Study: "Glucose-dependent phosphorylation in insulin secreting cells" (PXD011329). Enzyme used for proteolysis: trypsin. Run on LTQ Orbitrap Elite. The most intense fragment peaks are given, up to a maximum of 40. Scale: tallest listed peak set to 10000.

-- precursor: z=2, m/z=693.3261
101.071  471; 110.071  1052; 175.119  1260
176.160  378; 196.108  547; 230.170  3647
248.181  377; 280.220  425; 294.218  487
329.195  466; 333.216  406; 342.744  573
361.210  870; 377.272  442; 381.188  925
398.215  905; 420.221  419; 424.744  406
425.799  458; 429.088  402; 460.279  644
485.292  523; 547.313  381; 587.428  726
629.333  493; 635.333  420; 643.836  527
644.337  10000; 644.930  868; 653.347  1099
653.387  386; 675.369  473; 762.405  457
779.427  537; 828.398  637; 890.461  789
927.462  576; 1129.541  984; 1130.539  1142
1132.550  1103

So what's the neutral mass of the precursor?
1384.638 Da, from (m/z − 1.00728) × 2.

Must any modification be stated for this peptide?
Yes, this peptide carries a TMT 6/10/11-plex tag on the N-terminus and phosphorylation on S9.

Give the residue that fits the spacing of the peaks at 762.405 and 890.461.
Subtraction gives 128.056, which matches the residue mass of glutamine (Q) (128.059).

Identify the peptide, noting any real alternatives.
{"[TMT6plex]-MVSQSQPGS[Phospho]R": "99%"}

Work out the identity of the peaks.
- imm(Q), 101.071
- y1, 175.119
- whole tag, 230.170
- a1, 333.216
- b1, 361.210
- y4-H3PO4, 398.215
- b2, 460.279
- b3, 547.313
- p-H3PO4 2+, 644.337
- b4, 675.369
- b5, 762.405
- y8-H3PO4, 828.398
- b6, 890.461
- y9-H3PO4, 927.462